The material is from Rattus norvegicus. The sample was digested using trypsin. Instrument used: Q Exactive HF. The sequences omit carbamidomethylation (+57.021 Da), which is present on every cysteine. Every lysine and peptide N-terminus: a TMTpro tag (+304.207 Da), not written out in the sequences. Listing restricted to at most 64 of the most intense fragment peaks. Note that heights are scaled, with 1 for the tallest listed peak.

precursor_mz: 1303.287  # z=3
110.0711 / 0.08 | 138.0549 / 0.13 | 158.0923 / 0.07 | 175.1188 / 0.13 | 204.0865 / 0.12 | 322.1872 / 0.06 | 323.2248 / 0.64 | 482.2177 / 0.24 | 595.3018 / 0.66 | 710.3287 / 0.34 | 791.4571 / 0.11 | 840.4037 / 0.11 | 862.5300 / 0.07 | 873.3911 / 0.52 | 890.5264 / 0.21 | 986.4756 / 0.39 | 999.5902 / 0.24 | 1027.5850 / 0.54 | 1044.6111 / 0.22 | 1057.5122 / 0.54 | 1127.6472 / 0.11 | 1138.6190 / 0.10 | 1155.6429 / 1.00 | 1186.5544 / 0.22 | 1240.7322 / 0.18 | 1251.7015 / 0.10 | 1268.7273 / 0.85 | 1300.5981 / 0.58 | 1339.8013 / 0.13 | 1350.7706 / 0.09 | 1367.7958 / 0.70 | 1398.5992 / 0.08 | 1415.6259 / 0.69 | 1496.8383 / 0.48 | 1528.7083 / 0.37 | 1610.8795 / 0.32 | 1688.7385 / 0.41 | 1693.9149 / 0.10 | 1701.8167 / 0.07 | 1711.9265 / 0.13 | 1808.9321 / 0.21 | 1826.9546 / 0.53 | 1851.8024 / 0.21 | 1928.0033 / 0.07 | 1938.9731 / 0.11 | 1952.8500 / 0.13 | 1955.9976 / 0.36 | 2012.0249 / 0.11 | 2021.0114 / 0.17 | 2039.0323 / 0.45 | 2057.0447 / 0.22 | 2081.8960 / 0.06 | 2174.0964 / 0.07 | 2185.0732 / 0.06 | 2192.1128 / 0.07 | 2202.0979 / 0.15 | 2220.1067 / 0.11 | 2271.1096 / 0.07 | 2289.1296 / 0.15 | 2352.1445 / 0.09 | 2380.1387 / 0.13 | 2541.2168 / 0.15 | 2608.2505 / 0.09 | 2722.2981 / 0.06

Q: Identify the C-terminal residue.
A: Arginine (R)

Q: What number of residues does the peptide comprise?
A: Residue count: 30.

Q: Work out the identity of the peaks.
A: 1155.6429 (b8) | 1268.7273 (b9) | 1367.7958 (b10) | 1415.6259 (y11) | 595.3018 (y4) | 1300.5981 (y10) | 1027.5850 (b7) | 1057.5122 (y8) | 1826.9546 (b14) | 873.3911 (y6) | 1496.8383 (b11) | 2039.0323 (b16-H2O) | 1688.7385 (y13) | 986.4756 (y7) | 1528.7083 (y12) | 1955.9976 (b15) | 710.3287 (y5) | 1610.8795 (b12) | 999.5902 (a7) | 482.2177 (y3) | 2057.0447 (b16) | 1186.5544 (y9) | 890.5264 (b6) | 1808.9321 (b14-H2O) | 1851.8024 (y14) | 1240.7322 (a9) | 2202.0979 (b17-H2O) | 1711.9265 (b13) | 1339.8013 (a10) | 2380.1387 (b18) | 1952.8500 (y15) | 175.1188 (y1) | 1127.6472 (a8) | 791.4571 (b5) | 1938.9731 (b15-NH3) | 2220.1067 (b17) | 1693.9149 (b13-H2O) | 1138.6190 (b8-NH3) | 1251.7015 (b9-NH3) | 2352.1445 (a18) | 1350.7706 (b10-NH3) | 2608.2505 (b20) | 1398.5992 (y11-NH3) | 110.0711 (H immonium) | 862.5300 (a6) | 158.0923 (y1-NH3) | 1928.0033 (a15) | 2192.1128 (a17) | 2722.2981 (b21) | 322.1872 (y2) | 2081.8960 (y16)

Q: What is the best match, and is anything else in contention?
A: NATLSVHQLVENTDETYCIDNEALYDICFR (almost certain, 99%)

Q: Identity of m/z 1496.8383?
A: The peak at m/z 1496.8383 is the ion b11, which here means the first 11 residues (NATLSVHQLVE), charge 1+.

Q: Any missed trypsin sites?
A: Missed cleavages: none.

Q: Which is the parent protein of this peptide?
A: Tubulin beta-4B chain (Tubb4b, Q6P9T8), residues 184 to 213; it is shared, with other genes numbering 5.

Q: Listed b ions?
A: b5, b6, b7, b8, b9, b10, b11, b12, b13, b14, b15, b16, b17, b18, b20 and b21.